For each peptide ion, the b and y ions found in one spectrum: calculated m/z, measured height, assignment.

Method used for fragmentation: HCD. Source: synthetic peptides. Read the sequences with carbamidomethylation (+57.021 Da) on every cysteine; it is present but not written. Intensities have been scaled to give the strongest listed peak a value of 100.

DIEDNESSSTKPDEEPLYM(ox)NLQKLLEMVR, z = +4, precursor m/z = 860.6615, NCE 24
-----
pico 175.119 intens. 5 <y1>
pico 229.118 intens. 26 <b2>
pico 358.161 intens. 4 <b3>
pico 473.188 intens. 2 <b4>
pico 588.656 intens. 5 <y14+++>
pico 716.273 intens. 4 <b6>
pico 745.378 intens. 4 <y18+++>
pico 777.413 intens. 6 <y12++>
pico 788.076 intens. 3 <y19+++>
pico 838.842 intens. 2 <b15++>
pico 850.770 intens. 7 <y21+++>
pico 879.780 intens. 12 <y22+++>
pico 882.481 intens. 10 <y14++>
pico 908.791 intens. 22 <y23+++>
pico 951.805 intens. 5 <y24+++>
pico 989.819 intens. 11 <y25+++>
pico 1011.524 intens. 2 <y16++>
pico 1028.162 intens. 28 <y26+++>
pico 1069.037 intens. 2 <y17++>
pico 1071.176 intens. 100 <y27+++>
pico 1117.563 intens. 10 <y18++>
-----

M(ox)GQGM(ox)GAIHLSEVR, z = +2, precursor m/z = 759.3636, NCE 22
-----
pico 175.119 intens. 27 <y1>
pico 274.187 intens. 61 <y2>
pico 333.123 intens. 21 <b3>
pico 403.230 intens. 15 <y3>
pico 490.262 intens. 56 <y4>
pico 537.180 intens. 22 <b5>
pico 593.306 intens. 14 <y11++>
pico 603.346 intens. 51 <y5>
pico 657.335 intens. 32 <y12++>
pico 665.238 intens. 21 <b7>
pico 740.405 intens. 100 <y6>
pico 778.322 intens. 48 <b8>
pico 853.489 intens. 19 <y7>
pico 915.381 intens. 37 <b9>
pico 981.548 intens. 44 <y9>
pico 1028.465 intens. 55 <b10>
pico 1185.604 intens. 30 <y11>
pico 1244.540 intens. 54 <b12>
pico 1343.608 intens. 22 <b13>
-----

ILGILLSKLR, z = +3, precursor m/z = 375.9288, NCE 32
-----
pico 175.119 intens. 21 <y1>
pico 208.653 intens. 1 <y3++>
pico 227.175 intens. 17 <b2>
pico 252.169 intens. 2 <y4++>
pico 284.197 intens. 38 <b3>
pico 288.203 intens. 8 <y2>
pico 308.711 intens. 11 <y5++>
pico 365.253 intens. 22 <y6++>
pico 397.281 intens. 5 <b4>
pico 416.298 intens. 12 <y3>
pico 421.795 intens. 4 <y7++>
pico 450.305 intens. 11 <y8++>
pico 503.330 intens. 100 <y4>
pico 506.848 intens. 4 <y9++>
pico 616.414 intens. 98 <y5>
pico 729.498 intens. 80 <y6>
pico 842.582 intens. 5 <y7>
pico 899.604 intens. 12 <y8>
-----

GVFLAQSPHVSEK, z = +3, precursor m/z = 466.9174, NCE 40
-----
pico 147.113 intens. 72 <y1>
pico 157.097 intens. 49 <b2>
pico 182.097 intens. 3 <y3++>
pico 276.155 intens. 8 <y2>
pico 300.161 intens. 16 <y5++>
pico 348.687 intens. 18 <y6++>
pico 363.187 intens. 60 <y3>
pico 392.203 intens. 13 <y7++>
pico 456.233 intens. 3 <y8++>
pico 462.256 intens. 55 <y4>
pico 491.751 intens. 11 <y9++>
pico 599.315 intens. 51 <y5>
pico 616.345 intens. 4 <b6>
pico 696.367 intens. 100 <y6>
pico 783.400 intens. 67 <y7>
pico 911.458 intens. 8 <y8>
pico 982.495 intens. 31 <y9>
-----

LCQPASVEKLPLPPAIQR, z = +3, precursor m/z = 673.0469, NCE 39
-----
pico 175.119 intens. 20 <y1>
pico 274.122 intens. 26 <b2>
pico 292.679 intens. 8 <y5++>
pico 303.178 intens. 4 <y2>
pico 341.206 intens. 23 <y6++>
pico 402.181 intens. 6 <b3>
pico 416.262 intens. 3 <y3>
pico 487.299 intens. 5 <y4>
pico 499.233 intens. 1 <b4>
pico 584.352 intens. 33 <y5>
pico 612.326 intens. 7 <b11++>
pico 681.404 intens. 65 <y6>
pico 756.371 intens. 2 <b7>
pico 794.488 intens. 7 <y7>
pico 808.480 intens. 1 <y15++>
pico 891.541 intens. 100 <y8>
pico 1004.625 intens. 17 <y9>
pico 1013.508 intens. 2 <b9>
pico 1126.593 intens. 1 <b10>
pico 1132.720 intens. 7 <y10>
pico 1261.763 intens. 6 <y11>
pico 1360.831 intens. 1 <y12>
pico 1447.863 intens. 2 <y13>
-----

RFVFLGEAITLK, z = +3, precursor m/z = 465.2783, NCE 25
-----
pico 147.113 intens. 3 <y1>
pico 237.668 intens. 1 <y4++>
pico 260.197 intens. 4 <y2>
pico 273.186 intens. 1 <y5++>
pico 275.660 intens. 2 <b4++>
pico 304.177 intens. 1 <b2>
pico 332.202 intens. 3 <b5++>
pico 337.708 intens. 1 <y6++>
pico 360.713 intens. 2 <b6++>
pico 361.245 intens. 12 <y3>
pico 366.219 intens. 3 <y7++>
pico 403.245 intens. 23 <b3>
pico 422.761 intens. 3 <y8++>
pico 460.753 intens. 1 <b8++>
pico 474.329 intens. 10 <y4>
pico 496.295 intens. 1 <y9++>
pico 545.366 intens. 31 <y5>
pico 550.314 intens. 100 <b4>
pico 567.819 intens. 1 <b10++>
pico 663.398 intens. 20 <b5>
pico 674.408 intens. 14 <y6>
pico 720.419 intens. 12 <b6>
pico 731.430 intens. 70 <y7>
pico 844.514 intens. 7 <y8>
pico 849.462 intens. 6 <b7>
pico 920.499 intens. 3 <b8>
pico 991.582 intens. 1 <y9>
pico 1033.583 intens. 1 <b9>
-----

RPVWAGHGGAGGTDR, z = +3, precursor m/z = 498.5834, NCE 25
-----
pico 175.119 intens. 23 <y1>
pico 305.677 intens. 2 <b5++>
pico 353.230 intens. 2 <b3>
pico 402.717 intens. 62 <b7++>
pico 414.191 intens. 23 <y9++>
pico 431.228 intens. 40 <b8++>
pico 442.702 intens. 9 <y10++>
pico 448.215 intens. 5 <y4>
pico 459.738 intens. 27 <b9++>
pico 495.257 intens. 29 <b10++>
pico 505.237 intens. 24 <y5>
pico 523.768 intens. 5 <b11++>
pico 539.309 intens. 4 <b4>
pico 552.278 intens. 4 <b12++>
pico 571.260 intens. 4 <y12++>
pico 576.274 intens. 10 <y6>
pico 602.802 intens. 2 <b13++>
pico 610.346 intens. 7 <b5>
pico 633.295 intens. 36 <y7>
pico 660.316 intens. 27 <b14++>
pico 667.367 intens. 52 <b6>
pico 669.321 intens. 16 <y14++>
pico 690.317 intens. 100 <y8>
pico 804.426 intens. 3 <b7>
pico 827.375 intens. 2 <y9>
pico 884.397 intens. 2 <y10>
-----

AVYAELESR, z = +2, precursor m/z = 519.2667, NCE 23
-----
pico 171.113 intens. 52 <b2>
pico 175.119 intens. 8 <y1>
pico 262.151 intens. 11 <y2>
pico 334.176 intens. 19 <b3>
pico 391.194 intens. 14 <y3>
pico 405.213 intens. 14 <b4>
pico 434.214 intens. 100 <y7++>
pico 483.748 intens. 7 <y8++>
pico 504.278 intens. 28 <y4>
pico 534.256 intens. 13 <b5>
pico 633.320 intens. 39 <y5>
pico 704.357 intens. 50 <y6>
pico 867.421 intens. 73 <y7>
-----

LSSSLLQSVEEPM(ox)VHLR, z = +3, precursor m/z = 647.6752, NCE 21
-----
pico 175.119 intens. 18 <y1>
pico 201.123 intens. 67 <b2>
pico 384.713 intens. 21 <y6++>
pico 488.271 intens. 15 <b5>
pico 513.755 intens. 13 <y8++>
pico 563.290 intens. 9 <y9++>
pico 606.806 intens. 29 <y10++>
pico 670.835 intens. 40 <y11++>
pico 727.377 intens. 80 <y12++>
pico 783.919 intens. 28 <y13++>
pico 827.435 intens. 31 <y14++>
pico 870.951 intens. 100 <y15++>
pico 914.467 intens. 54 <y16++>
-----

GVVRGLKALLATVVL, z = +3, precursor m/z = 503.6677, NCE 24
-----
pico 132.102 intens. 69 <y1>
pico 231.170 intens. 31 <y2>
pico 412.267 intens. 8 <b4>
pico 539.858 intens. 8 <b11++>
pico 582.372 intens. 18 <b6>
pico 590.382 intens. 51 <b12++>
pico 639.916 intens. 100 <b13++>
pico 689.451 intens. 42 <b14++>
pico 710.467 intens. 4 <b7>
pico 894.588 intens. 5 <b9>
pico 1007.672 intens. 5 <b10>
-----

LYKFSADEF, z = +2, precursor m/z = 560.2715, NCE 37
-----
pico 166.086 intens. 100 <y1>
pico 277.155 intens. 8 <b2>
pico 295.129 intens. 2 <y2>
pico 405.250 intens. 4 <b3>
pico 410.156 intens. 2 <y3>
pico 552.318 intens. 17 <b4>
pico 639.350 intens. 5 <b5>
pico 710.387 intens. 4 <b6>
pico 715.293 intens. 2 <y6>
pico 825.414 intens. 9 <b7>
pico 843.388 intens. 17 <y7>
pico 954.457 intens. 2 <b8>
pico 1006.452 intens. 5 <y8>
-----

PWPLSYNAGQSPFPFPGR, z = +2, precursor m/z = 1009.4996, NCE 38
-----
pico 175.119 intens. 83 <y1>
pico 284.139 intens. 100 <b2>
pico 329.193 intens. 54 <y3>
pico 573.314 intens. 59 <y5>
pico 817.436 intens. 45 <y7>
pico 904.468 intens. 49 <y8>
pico 1089.548 intens. 24 <y10>
pico 1160.585 intens. 44 <y11>
pico 1274.628 intens. 22 <y12>
pico 1437.691 intens. 13 <y13>
pico 1734.860 intens. 19 <y16>
-----